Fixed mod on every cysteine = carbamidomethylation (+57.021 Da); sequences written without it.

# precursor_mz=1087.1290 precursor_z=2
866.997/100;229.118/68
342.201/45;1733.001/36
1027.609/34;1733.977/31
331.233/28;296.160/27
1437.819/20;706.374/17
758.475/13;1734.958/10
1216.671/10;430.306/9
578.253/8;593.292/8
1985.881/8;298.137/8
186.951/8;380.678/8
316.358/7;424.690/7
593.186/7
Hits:
  VELVPPTPAEIPTAIQSVK(+56.03)K 35%
Observed mass: 2172.243 Da
Fragment assignments: 866.997 = y(16)²⁺; 229.118 = b(2); 342.201 = b(3); 1733.001 = y(16); 1027.609 = y(9); 331.233 = y(2); 296.160 = internal-PPT; 1437.819 = y(13); 758.475 = y(6); 430.306 = y(3); 593.292 = internal-PPTPAE; 298.137 = internal-PAE

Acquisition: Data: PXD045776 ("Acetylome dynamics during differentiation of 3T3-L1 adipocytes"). Organism(s): Mus musculus. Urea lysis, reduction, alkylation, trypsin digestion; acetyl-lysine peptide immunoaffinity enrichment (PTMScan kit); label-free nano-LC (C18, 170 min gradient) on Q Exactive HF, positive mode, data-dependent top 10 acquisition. Experimental condition: strain: 3T3-L1; material: differentiating adipocyte cells; extract: acetyl-lysine peptide immunoaffinity enrichment. Proteins were subjected to digestion with trypsin. Instrument of acquisition: Q Exactive HF.